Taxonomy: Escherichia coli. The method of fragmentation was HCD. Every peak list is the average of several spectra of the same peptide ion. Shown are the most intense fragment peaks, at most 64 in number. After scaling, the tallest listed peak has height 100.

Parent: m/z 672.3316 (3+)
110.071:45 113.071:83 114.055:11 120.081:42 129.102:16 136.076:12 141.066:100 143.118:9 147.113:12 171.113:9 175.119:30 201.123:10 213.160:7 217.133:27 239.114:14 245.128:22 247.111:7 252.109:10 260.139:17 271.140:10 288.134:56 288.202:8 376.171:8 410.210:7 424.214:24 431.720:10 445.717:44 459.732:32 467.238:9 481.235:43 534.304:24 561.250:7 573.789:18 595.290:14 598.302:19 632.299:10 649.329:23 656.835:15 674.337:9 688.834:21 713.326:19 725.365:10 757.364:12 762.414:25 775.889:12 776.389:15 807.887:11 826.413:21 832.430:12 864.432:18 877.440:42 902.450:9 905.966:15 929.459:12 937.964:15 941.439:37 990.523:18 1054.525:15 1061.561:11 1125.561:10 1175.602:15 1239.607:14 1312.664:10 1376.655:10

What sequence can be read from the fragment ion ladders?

For the precursor at m/z 672.3316 in charge state 3+, the neutral mass is 2013.973 Da.

y ladder, read from the C-terminal end, beginning with water plus a proton (19.018):
y1 175.119: +156.101 = R
y2 288.202: +113.083 = L/I
y4 598.302: +310.100 = a gap that may be M(+15.99) + Y (this step gives no order)
y5 713.326: +115.024 = D
y6 826.413: +113.087 = L/I
y7 941.439: +115.026 = D
y8 1054.525: +113.086 = L/I
y9 1125.561: +71.036 = A
y10 1239.607: +114.046 = N
y11 1376.655: +137.048 = H
Step from the last y ion to MH+: 638.33 = a gap of unknown composition

The b-ion series, read from the N-terminus, with a start of 1.007 (one proton):
b1 141.066: +140.059 = P with the terminal +43.01
b2 288.134: +147.068 = F
b ion 776.389: +488.255 = a gap of unknown composition

Joining the ladders at b 288.134 and y 1376.655: 351.20 = a gap of unknown composition

These steps get as far as (+43.01)-PF<gap 351.20>HNALDLD<gap 310.100>LR, leaving the gaps open. Read L as L or I.

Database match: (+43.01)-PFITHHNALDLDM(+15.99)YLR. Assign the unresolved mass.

ITH weighs 351.191, for the gap of 351.20.
M(+15.99)Y weighs 310.099, for the gap of 310.100.
The whole peptide comes to 2013.973 Da, against 2013.973 measured.

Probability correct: 99%
Peak identities: {"b1": 141.066, "a1": 113.071, "b2": 288.134, "Imm-H": 110.071, "b7^2": 445.717, "b8^2": 481.235, "Imm-F": 120.081, "y7-64": 877.440, "y7": 941.439, "y1": 175.119, "y6-64": 762.414, "y4-64": 534.304, "y5-64": 649.329, "y6": 826.413, "y11^2": 688.834, "y5": 713.326, "y4": 598.302, "y14^2": 864.432, "y8-64": 990.523, "a2": 260.139, "y15^2": 937.964, "y8": 1054.525, "b6": 776.389, "y15-64^2": 905.966, "y10-64": 1175.602, "y11-64^2": 656.835, "b10^2": 595.290, "y10": 1239.607, "int(TH)": 239.114, "y15-17^2": 929.459, "y14-64^2": 832.430, "y12^2": 757.364, "Imm-Y": 136.076, "y13-64^2": 775.889, "y13^2": 807.887, "y9-64": 1061.561, "y9": 1125.561, "int(HN)": 252.109, "y12-64^2": 725.365, "y11": 1376.655, "y11-64": 1312.664, "int(THH)": 376.171, "y2": 288.202}